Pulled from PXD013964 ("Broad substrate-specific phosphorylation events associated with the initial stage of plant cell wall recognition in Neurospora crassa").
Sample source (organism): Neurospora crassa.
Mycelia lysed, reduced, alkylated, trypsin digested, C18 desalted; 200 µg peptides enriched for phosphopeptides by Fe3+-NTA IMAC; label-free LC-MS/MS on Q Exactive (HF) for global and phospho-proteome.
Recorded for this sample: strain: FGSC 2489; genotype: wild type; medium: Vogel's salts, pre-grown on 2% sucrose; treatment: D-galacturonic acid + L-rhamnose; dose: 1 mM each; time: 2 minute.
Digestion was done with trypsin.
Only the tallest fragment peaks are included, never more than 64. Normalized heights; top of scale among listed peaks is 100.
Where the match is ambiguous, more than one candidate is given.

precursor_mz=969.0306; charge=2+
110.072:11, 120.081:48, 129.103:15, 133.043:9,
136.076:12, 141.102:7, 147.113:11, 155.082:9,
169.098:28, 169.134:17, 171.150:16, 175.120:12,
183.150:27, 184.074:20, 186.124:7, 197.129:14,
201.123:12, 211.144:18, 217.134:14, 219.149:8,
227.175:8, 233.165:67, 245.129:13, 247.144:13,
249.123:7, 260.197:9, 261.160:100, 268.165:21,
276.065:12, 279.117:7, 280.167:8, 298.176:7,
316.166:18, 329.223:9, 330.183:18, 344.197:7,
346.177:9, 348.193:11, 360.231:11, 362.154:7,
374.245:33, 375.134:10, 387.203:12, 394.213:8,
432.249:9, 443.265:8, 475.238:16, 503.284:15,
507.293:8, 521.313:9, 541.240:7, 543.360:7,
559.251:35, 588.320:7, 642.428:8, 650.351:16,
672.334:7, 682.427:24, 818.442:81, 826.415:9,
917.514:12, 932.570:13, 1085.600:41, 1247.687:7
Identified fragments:
m/z 261.16: b2
m/z 818.44: y8
m/z 233.17: a2
m/z 120.08: immonium F
m/z 1085.60: y11
m/z 559.25: internal PAFAGD
m/z 374.25: b3
m/z 169.10: internal PA
m/z 268.17: internal PAV
m/z 316.17: internal PAF
m/z 330.18: internal FVT-H2O
m/z 169.13: internal VP-CO
m/z 650.35: y6
m/z 503.28: y5
m/z 129.10: y1-H2O
m/z 197.13: internal VP
m/z 247.14: internal FV
m/z 201.12: internal VT
m/z 387.20: internal PAFA
m/z 917.51: y9
m/z 147.11: y1
m/z 360.23: internal IFV
m/z 348.19: internal FVT
m/z 260.20: y2
m/z 521.31: b4
m/z 432.25: y4
m/z 219.15: internal FV-CO
m/z 227.18: internal II
m/z 141.10: internal PA-CO
Plausible peptides: {"FIIFVTMPAVPAFAGDLK": 0.99}
Modified residues: none
Theoretical neutral mass: 1936.0532 Da
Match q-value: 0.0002
From protein: Phospholipase (NCU06342, Q7S9W4)
Residues: 470-487
Taxon: Neurospora crassa